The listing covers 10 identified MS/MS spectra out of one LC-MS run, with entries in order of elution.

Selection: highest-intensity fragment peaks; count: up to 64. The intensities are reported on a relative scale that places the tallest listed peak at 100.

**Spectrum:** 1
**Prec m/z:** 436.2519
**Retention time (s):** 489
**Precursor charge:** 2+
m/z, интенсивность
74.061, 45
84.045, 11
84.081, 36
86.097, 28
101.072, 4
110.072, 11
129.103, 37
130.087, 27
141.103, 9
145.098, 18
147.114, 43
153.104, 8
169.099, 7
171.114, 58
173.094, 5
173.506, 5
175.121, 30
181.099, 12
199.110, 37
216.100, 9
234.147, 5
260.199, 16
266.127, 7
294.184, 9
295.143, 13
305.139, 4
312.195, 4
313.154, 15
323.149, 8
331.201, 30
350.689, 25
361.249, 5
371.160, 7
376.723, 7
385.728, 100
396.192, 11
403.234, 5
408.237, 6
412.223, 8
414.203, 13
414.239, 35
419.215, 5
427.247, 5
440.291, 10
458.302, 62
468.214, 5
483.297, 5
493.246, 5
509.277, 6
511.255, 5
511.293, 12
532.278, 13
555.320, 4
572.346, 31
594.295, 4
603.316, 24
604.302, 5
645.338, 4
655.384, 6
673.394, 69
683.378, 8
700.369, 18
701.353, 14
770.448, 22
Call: TPTNPTLK (0.99)
Mods: none
From protein: Cystathionine gamma-lyase (CYS3, P31373)
Explained peaks: y(1) 147.114, y(2) 260.199, y(3) 361.249, y(4) 458.302, y(5) 572.346, y(6) 673.394, y(7) 770.448, y(7)++ 385.728, b(2) 199.110, b(4) 414.203, b(5) 511.255, y(1)-H2O 129.103, y(1)-NH3 130.087, y(4)-H2O 440.291, y(5)-NH3 555.320, y(6)-H2O 655.384, y(7)-H2O++ 376.723, b(2)-H2O 181.099, b(4)-H2O 396.192, b(5)-H2O 493.246, b(6)-H2O 594.295, a(1) 74.061, a(2) 171.114, p-H2O++ 427.247, int. TN 216.100, int. PTL-H2O 294.184, int. PTN-H2O 295.143, int. PTL 312.195, int. PTN 313.154, Imm-K-NH3 84.081, Imm-L/I 86.097

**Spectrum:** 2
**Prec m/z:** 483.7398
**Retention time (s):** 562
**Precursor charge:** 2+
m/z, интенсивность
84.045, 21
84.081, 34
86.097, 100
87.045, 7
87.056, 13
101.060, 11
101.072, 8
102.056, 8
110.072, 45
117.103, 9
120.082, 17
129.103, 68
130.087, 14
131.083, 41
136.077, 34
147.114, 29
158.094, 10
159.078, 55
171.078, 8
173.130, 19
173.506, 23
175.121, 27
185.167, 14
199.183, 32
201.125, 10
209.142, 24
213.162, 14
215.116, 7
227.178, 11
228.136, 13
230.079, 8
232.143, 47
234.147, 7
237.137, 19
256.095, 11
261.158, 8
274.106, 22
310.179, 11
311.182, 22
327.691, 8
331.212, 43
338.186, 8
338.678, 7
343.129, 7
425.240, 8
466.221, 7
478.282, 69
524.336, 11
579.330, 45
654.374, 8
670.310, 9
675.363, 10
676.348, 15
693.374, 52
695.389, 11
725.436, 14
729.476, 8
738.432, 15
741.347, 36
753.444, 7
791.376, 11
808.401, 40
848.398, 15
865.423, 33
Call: TGDNTFVGR (0.99)
Mods: none
Explained peaks: y(1) 175.121, y(2) 232.143, y(3) 331.212, y(4) 478.282, y(5) 579.330, y(6) 693.374, y(7) 808.401, y(8) 865.423, b(2) 159.078, b(3) 274.106, y(1)-NH3 158.094, y(2)-NH3 215.116, y(6)-H2O 675.363, y(6)-NH3 676.348, y(6)-H2O++ 338.186, y(6)-NH3++ 338.678, y(7)-NH3 791.376, y(8)-NH3 848.398, b(3)-H2O 256.095, a(2) 131.083, int. DN 230.079, Imm-N 87.056, Imm-F 120.082

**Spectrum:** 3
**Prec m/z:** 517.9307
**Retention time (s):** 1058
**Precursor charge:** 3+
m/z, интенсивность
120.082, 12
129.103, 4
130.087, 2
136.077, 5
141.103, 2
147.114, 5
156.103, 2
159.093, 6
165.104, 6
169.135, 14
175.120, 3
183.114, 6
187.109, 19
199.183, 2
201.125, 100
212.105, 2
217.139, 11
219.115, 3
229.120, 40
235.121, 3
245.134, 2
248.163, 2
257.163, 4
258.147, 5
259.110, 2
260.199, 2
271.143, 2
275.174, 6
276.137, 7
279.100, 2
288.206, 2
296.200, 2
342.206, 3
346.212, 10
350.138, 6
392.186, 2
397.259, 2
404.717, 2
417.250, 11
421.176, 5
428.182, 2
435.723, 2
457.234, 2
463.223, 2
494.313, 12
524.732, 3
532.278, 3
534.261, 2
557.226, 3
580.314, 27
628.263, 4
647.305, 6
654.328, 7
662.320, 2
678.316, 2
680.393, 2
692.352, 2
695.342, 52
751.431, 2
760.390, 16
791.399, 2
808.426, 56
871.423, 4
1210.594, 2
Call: LMPGGSEEAWPHIK (0.90)
Mods: none
From protein: 6-phosphogluconate dehydrogenase, decarboxylating 1 (GND1, P38720)
Explained peaks: y(1) 147.114, y(2) 260.199, y(3) 397.259, y(4) 494.313, y(5) 680.393, y(6) 751.431, y(11) 1210.594, y(12)++ 654.328, b(2) 245.134, y(1)-H2O 129.103, y(1)-NH3 130.087, a(2) 217.139, Imm-W 159.093

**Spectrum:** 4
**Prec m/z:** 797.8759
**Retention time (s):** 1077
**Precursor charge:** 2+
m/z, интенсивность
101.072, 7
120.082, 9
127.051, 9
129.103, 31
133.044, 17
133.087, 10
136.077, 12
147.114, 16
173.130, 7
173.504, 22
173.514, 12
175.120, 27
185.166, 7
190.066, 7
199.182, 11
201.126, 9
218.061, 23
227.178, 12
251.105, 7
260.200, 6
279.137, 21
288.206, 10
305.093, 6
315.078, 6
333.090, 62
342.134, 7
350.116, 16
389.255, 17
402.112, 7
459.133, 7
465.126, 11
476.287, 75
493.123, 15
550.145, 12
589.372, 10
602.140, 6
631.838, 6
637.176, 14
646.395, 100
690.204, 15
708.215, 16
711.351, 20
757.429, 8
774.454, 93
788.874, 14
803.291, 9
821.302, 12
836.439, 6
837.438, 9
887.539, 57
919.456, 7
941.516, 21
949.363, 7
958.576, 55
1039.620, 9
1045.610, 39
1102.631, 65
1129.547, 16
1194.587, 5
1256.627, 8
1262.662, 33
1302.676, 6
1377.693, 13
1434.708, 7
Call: C[+57.0215]GDC[+57.0215]GSALQGISTLR (0.99)
Mods: carbamidomethylation on C1 and carbamidomethylation on C4
Explained peaks: y(1) 175.120, y(2) 288.206, y(3) 389.255, y(4) 476.287, y(5) 589.372, y(6) 646.395, y(7) 774.454, y(8) 887.539, y(9) 958.576, y(10) 1045.610, y(11) 1102.631, y(12) 1262.662, y(12)++ 631.838, y(13) 1377.693, y(14) 1434.708, b(2) 218.061, b(3) 333.090, b(4) 493.123, b(5) 550.145, b(6) 637.176, b(7) 708.215, b(8) 821.302, b(9) 949.363, y(7)-NH3 757.429, b(3)-H2O 315.078, b(7)-H2O 690.204, b(8)-H2O 803.291, a(1) 133.044, a(2) 190.066, a(3) 305.093, a(4) 465.126, p-H2O++ 788.874, int. IS-CO 173.130, int. IS 201.126, Imm-Q 101.072

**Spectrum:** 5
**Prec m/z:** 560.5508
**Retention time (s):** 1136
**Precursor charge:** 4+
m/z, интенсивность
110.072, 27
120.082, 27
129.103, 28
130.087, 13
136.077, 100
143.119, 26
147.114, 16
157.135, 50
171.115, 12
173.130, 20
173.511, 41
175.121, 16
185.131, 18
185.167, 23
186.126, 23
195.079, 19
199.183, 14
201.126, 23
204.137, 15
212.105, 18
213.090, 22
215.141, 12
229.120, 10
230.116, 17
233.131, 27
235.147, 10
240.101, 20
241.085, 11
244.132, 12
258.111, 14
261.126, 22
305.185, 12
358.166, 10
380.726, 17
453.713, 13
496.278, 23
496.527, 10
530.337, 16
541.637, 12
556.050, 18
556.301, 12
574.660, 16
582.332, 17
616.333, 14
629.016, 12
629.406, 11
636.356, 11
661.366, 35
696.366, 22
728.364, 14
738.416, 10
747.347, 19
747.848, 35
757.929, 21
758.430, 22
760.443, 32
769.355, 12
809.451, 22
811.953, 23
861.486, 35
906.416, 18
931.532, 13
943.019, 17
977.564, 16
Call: QEPYVFNARPDGVHVINVGK (0.90)
Mods: none
Explained peaks: y(1) 147.114, y(2) 204.137, y(5) 530.337, y(6) 629.406, y(14)++ 738.416, y(15)++ 811.953, y(15)+++ 541.637, y(16)++ 861.486, y(16)+++ 574.660, y(17)++ 943.019, y(17)+++ 629.016, y(18)+++ 661.366, y(18)++++ 496.278, b(2) 258.111, y(1)-H2O 129.103, y(1)-NH3 130.087, y(2)-H2O 186.126, b(2)-H2O 240.101, b(2)-NH3 241.085, b(6)-NH3 747.347, b(13)-H2O++ 728.364, a(2) 230.116, p-H2O++++ 556.050, p-NH3++++ 556.301, Imm-H 110.072, Imm-F 120.082, Imm-Y 136.077, y(18)++++ isotope 496.527

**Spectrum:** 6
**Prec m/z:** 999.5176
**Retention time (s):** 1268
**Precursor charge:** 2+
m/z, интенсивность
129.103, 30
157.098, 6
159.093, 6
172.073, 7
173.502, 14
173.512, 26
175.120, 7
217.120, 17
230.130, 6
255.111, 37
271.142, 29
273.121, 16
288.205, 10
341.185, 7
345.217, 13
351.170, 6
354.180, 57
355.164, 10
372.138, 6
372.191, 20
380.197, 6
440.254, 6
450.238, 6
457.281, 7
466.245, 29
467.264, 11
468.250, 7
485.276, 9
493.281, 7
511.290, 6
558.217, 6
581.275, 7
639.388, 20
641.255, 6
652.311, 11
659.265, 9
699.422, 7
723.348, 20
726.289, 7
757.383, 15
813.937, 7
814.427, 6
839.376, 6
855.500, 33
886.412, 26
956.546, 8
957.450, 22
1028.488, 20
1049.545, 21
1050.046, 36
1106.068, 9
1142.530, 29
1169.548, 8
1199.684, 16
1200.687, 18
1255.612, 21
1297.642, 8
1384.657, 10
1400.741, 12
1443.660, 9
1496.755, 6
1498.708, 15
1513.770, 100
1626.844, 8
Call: NGTVLPC[+57.0215]NWTPGAATIKPT (0.90)
Mods: carbamidomethylation on C7
From protein: Peroxiredoxin TSA1 (TSA1, P34760)
Explained peaks: y(2) 217.120, y(3) 345.217, y(9) 855.500, y(10) 956.546, y(14) 1513.770, y(14)++ 757.383, y(15) 1626.844, b(2) 172.073, b(3) 273.121, b(4) 372.191, b(5) 485.276, b(3)-H2O 255.111, b(4)-H2O 354.180, b(4)-NH3 355.164, b(5)-H2O 467.264, b(5)-NH3 468.250, b(8)-NH3 839.376, a(5) 457.281, int. PC[+57.0215]N 372.138, int. PGAATI 511.290, int. PC[+57.0215]NW 558.217, int. PC[+57.0215]NWT 659.265, Imm-W 159.093

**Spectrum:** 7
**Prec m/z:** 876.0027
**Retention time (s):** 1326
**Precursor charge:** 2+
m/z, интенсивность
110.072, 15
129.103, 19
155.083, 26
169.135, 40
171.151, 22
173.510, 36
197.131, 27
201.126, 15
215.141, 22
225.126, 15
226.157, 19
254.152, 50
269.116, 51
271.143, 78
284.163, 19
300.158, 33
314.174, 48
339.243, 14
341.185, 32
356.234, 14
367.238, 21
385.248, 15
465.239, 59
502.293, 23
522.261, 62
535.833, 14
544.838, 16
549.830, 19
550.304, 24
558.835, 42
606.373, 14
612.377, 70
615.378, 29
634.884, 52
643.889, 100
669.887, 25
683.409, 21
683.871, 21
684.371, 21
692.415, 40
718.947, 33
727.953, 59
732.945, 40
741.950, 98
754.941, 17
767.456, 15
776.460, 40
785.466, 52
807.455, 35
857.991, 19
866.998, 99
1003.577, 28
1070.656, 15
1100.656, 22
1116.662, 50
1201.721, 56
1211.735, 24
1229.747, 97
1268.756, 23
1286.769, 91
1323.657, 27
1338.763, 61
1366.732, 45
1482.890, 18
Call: ELGIHTRPVLLGPVSY (0.99)
Mods: none
From protein: 5-methyltetrahydropteroyltriglutamate--homocysteine methyltransferase (MET6, P05694)
Explained peaks: y(2) 269.116, y(4) 465.239, y(5) 522.261, y(10) 1100.656, y(12) 1338.763, y(12)++ 669.887, y(14)++ 754.941, b(3) 300.158, b(5) 550.304, b(7) 807.455, b(9) 1003.577, b(9)++ 502.293, b(10) 1116.662, b(10)++ 558.835, b(11) 1229.747, b(11)++ 615.378, b(12) 1286.769, b(12)++ 643.889, b(13)++ 692.415, b(14) 1482.890, b(14)++ 741.950, b(15)++ 785.466, b(2)-H2O 225.126, b(10)-H2O++ 549.830, b(11)-H2O 1211.735, b(11)-H2O++ 606.373, b(12)-H2O 1268.756, b(12)-H2O++ 634.884, b(13)-H2O++ 683.409, b(14)-H2O++ 732.945, b(15)-H2O++ 776.460, a(2) 215.141, p-H2O++ 866.998, int. GP 155.083, int. PV-CO 169.135, int. PV 197.131, int. GPV 254.152, int. PVS 284.163, int. GPVS 341.185, int. LGPV 367.238, Imm-H 110.072

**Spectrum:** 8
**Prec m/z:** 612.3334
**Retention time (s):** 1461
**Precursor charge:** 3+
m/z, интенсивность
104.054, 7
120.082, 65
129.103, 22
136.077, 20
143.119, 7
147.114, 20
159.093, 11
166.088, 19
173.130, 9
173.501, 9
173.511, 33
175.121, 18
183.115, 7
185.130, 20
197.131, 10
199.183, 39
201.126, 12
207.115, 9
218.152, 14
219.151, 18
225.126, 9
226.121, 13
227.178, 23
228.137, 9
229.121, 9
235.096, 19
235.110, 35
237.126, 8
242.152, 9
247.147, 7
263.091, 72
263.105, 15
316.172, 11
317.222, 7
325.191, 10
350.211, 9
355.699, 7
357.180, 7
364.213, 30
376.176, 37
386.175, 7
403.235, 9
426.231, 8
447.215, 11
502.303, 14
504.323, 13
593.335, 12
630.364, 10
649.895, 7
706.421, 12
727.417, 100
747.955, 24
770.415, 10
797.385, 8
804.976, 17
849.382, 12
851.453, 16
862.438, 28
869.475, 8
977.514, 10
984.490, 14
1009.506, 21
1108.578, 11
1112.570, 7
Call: KVEGIGYDFVPQVLDR (0.90)
Mods: none
From protein: Cystathionine beta-synthase (CYS4, P32582)
Explained peaks: y(1) 175.121, y(3) 403.235, y(4) 502.303, y(5) 630.364, y(6) 727.417, y(6)++ 364.213, b(8) 862.438, b(9) 1009.506, b(10) 1108.578, y(6)-NH3++ 355.699, int. GIG 228.137, int. VPQ 325.191, int. EGIG 357.180, Imm-F 120.082, Imm-Y 136.077

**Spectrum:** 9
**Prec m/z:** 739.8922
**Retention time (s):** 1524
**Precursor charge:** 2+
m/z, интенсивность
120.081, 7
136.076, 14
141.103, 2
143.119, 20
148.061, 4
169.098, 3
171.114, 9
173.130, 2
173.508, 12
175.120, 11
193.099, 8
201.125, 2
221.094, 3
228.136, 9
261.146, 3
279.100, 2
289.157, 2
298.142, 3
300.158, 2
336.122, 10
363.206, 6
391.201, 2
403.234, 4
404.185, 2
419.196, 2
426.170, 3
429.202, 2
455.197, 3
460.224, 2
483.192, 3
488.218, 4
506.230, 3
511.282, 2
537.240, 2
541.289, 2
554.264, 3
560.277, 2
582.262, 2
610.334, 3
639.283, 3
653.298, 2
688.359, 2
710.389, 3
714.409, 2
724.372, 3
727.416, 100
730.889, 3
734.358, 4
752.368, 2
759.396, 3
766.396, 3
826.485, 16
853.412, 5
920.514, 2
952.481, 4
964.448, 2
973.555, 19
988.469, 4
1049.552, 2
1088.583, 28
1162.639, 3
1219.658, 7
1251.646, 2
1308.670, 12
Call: GIGYDFVPQVLDR (0.99)
Mods: none
From protein: Cystathionine beta-synthase (CYS4, P32582)
Explained peaks: y(1) 175.120, y(3) 403.234, y(6) 727.416, y(7) 826.485, y(8) 973.555, y(9) 1088.583, y(10) 1251.646, y(11) 1308.670, b(2) 171.114, b(3) 228.136, b(4) 391.201, b(5) 506.230, b(6) 653.298, b(7) 752.368, y(6)-NH3 710.389, b(5)-H2O 488.218, b(7)-H2O 734.358, a(2) 143.119, a(4) 363.206, a(7) 724.372, p-H2O++ 730.889, int. GY-CO 193.099, int. GY 221.094, int. YD 279.100, int. GYD 336.122, int. YDF 426.170, int. GYDF 483.192, Imm-F 120.081, Imm-Y 136.076

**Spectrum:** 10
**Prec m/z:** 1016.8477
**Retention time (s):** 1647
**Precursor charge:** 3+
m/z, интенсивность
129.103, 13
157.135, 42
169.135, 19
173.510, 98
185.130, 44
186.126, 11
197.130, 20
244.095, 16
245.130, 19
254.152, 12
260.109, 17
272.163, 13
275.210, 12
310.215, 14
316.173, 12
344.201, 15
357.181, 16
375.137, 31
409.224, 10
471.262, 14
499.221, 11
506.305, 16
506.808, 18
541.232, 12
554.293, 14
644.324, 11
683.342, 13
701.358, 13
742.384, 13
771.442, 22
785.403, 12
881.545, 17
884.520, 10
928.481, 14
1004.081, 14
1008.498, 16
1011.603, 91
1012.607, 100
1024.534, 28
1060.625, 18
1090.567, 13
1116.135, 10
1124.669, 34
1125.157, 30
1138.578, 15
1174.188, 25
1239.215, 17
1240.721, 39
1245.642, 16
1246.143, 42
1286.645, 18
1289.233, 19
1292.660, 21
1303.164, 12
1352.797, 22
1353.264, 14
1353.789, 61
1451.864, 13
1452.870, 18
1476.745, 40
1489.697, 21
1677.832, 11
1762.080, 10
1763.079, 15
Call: AIMQDPVMQSILQQAQQNPAALQEHMK (0.90)
Mods: none
From protein: Heat shock protein STI1 (STI1, P15705)
Explained peaks: y(6) 785.403, y(9) 1024.534, y(10) 1138.578, y(22)++ 1245.642, y(23)++ 1303.164, b(2) 185.130, b(3) 316.173, y(1)-H2O 129.103, a(2) 157.135, y(22)++ isotope 1246.143

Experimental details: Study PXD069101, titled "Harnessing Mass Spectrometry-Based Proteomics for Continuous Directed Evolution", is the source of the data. This one is from Saccharomyces cerevisiae. Sample details: method: nano C18 LC, Orbitrap Fusion DDA, label-free. Proteins were proteolysed with trypsin. Fragment ions were generated by HCD.